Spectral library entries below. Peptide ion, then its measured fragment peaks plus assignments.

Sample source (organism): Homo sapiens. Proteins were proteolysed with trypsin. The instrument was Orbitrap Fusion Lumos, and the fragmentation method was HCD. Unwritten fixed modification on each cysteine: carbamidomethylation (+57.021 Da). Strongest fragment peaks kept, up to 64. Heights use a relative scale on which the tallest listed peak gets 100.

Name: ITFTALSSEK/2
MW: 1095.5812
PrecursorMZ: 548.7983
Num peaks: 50
120.080 15 imm(F)
129.102 2 y1-H2O
142.122 9
147.112 3 y1
152.106 2
169.133 2
173.092 1 internal TA
176.106 2
187.143 32 a2
197.128 7 b2-H2O
215.138 29 b2
221.128 10 internal TF-CO
231.112 3 internal TF-H2O
249.123 7 internal TF
258.144 2 y2-H2O
276.155 3 y2
286.103 1
286.176 1 internal TAL
299.175 1
302.149 4 internal FTA-H2O
320.160 2 internal FTA
332.160 2 internal TFT-H2O
344.196 7 b3-H2O
350.171 2 internal TFT
363.187 8 y3
403.197 3
405.249 1
421.207 1 internal TFTA
432.208 2 y4-H2O
432.726 3 y8-H2O 2+
433.242 1 internal FTAL
441.731 6 y8 2+
450.219 18 y4
463.254 2 b4
483.250 3 y9-H2O 2+
492.255 1 y9 2+
516.281 2 b5-H2O
534.292 2 b5
539.792 9 prec-H2O 2+
545.291 1 y5-H2O
563.302 15 y5
634.339 26 y6
717.376 2 y7-H2O
735.387 42 y7
745.371 1
864.444 6 y8-H2O
882.454 100 y8
965.491 6 y9-H2O
983.502 46 y9
993.486 4
Probability correct: 0.99

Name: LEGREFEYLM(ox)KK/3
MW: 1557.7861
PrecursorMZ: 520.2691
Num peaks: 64
120.081 4 imm(F)
129.102 32 y1-H2O
130.086 6 y1-NH3
136.076 17 imm(Y)
147.113 11 y1
212.140 10
215.139 37 a2
243.134 16 b2
257.198 4 y2-H2O
275.208 14 y2
276.138 8 internal M(ox)K
343.173 3 internal EGR
349.700 9 y5 2+
352.691 12
358.246 8 y3-CH4SO
417.212 4
422.244 13 y3
431.210 4 b7 2+
471.330 7 y4-CH4SO
498.744 4
498.938 14 prec-CH4SO 3+
508.597 5
514.267 6 prec-H2O 3+
535.329 16 y4
553.787 4
585.300 5 b5
591.290 7
617.833 3
618.309 4
618.811 4
619.285 15
626.839 30 y10-CH4SO 2+
634.394 10 y5-CH4SO
649.834 6 y10-H2O 2+
658.839 87 y10 2+
682.356 10
691.360 42 y11-CH4SO 2+
698.392 20 y5
704.374 4 a6
714.355 17 b6-H2O
720.333 5
723.360 100 y11 2+
732.369 9 b6
748.328 19
754.353 4
763.436 4 y6-CH4SO
782.349 8
827.434 6 y6
833.417 5 a7
861.411 28 b7
867.437 6
883.396 5
895.433 10
911.391 14
978.469 9
996.481 13 a8
1006.464 3 b8-H2O
1024.474 25 b8
1042.471 5
1079.517 5
1106.564 4
1107.516 8
1171.515 7
1235.608 3
Probability correct: 0.99

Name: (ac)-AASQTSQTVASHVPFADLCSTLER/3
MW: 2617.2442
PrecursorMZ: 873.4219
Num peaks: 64
110.071 13 imm(H)
129.102 7
143.118 5
169.133 7
173.128 14
175.118 9 y1
178.248 8
185.092 23 b2
199.181 5
200.139 8
212.102 9 internal QT-H2O
215.138 5 internal TL
216.097 11 internal SQ
228.134 5
230.113 6 internal QT
254.113 8 b3-H2O
272.124 7 b3
325.187 6
345.213 10
382.171 5 b4-H2O
400.182 7 b4
501.230 9 b5
605.325 7 y5
654.815 10 y11 2+
765.355 10 y6
800.387 5
806.059 5
810.413 5
829.738 5
830.399 6
833.221 6
840.457 7
858.395 6
864.457 7
867.413 6 prec-H2O 3+
868.087 5
870.042 5
878.440 21 y7
901.951 6
912.466 5
948.452 6
951.972 9 y17 2+
963.049 6
993.470 8 y8
1004.997 5
1015.999 9 y18 2+
1026.529 9
1041.524 10
1041.777 10
1055.521 9
1059.517 26 y19 2+
1064.507 10 y9
1110.041 37 y20 2+
1175.071 11
1209.079 6 y22-NH3 2+
1211.564 8 b12
1217.593 8 y22 2+
1227.672 7
1244.708 6
1257.589 7
1308.625 100 y11
1407.695 13 b14
1544.760 5 y13
1702.828 5 y15
Probability correct: 0.99